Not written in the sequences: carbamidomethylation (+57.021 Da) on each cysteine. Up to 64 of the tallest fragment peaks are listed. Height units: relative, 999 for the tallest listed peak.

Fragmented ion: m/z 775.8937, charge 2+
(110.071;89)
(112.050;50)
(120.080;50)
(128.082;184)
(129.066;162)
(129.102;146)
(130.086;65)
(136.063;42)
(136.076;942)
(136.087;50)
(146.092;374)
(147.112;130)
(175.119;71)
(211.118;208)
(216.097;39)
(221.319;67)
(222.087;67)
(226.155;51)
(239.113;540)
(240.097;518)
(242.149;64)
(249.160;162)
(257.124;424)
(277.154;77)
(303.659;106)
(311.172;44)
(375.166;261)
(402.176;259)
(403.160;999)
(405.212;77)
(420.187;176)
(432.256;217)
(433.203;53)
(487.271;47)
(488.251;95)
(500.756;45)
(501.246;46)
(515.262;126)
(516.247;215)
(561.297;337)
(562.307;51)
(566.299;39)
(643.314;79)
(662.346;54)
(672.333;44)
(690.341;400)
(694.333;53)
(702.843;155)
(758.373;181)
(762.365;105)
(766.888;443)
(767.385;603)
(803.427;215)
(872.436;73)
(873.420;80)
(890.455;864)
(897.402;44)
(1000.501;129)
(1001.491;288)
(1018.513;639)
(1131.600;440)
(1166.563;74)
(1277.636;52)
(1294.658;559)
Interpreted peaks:
- 147.112: y1 +K
- 432.256: y3 +RE
- 561.297: y4 +E
- 690.341: y5 +E
- 803.427: y6 +I
- 890.455: y7 +S
- 1018.513: y8 +Q
- 1131.600: y9 +L
- 566.299: y9^2
- 1294.658: y10 +Y
- 257.124: b2 +QQ
- 420.187: b3 +Y
- 702.843: b11^2
- 129.102: y1-18
- 130.086: y1-17
- 672.333: y5-18
- 872.436: y7-18
- 1000.501: y8-18
- 1001.491: y8-17
- 500.756: y8-18^2
- 501.246: y8-17^2
- 1277.636: y10-17
- 239.113: b2-18
- 240.097: b2-17
- 402.176: b3-18
- 403.160: b3-17
- 515.262: b4-18
- 516.247: b4-17
- 643.314: b5-18
- 694.333: b11-17^2
- 766.888: precursor-18^2
- 767.385: precursor-17^2
- 216.097: internal-QS
- 242.149: internal-LQ
- 249.160: internal-YL-28
- 277.154: internal-YL
- 405.212: internal-QYL
- 136.076: immonium Y
Top candidate: QQYLQSIEEREK
Posterior probability: 99%
Also possible: nothing close
Mods: none
Error: -0.5 ppm
Protein match: Succinate dehydrogenase [ubiquinone] iron-sulfur subunit, mitochondrial (SDHB, P21912)
Location: 168-179
Species: Homo sapiens
Observed mass: 1549.773 Da
Order taken from the database: R10-E11

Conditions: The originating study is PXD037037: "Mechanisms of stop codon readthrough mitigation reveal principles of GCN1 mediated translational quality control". Organisms in this study: Caenorhabditis elegans and Homo sapiens. Protein digestion was performed with trypsin. Fragmentation by HCD; spectra measured on Q Exactive HF.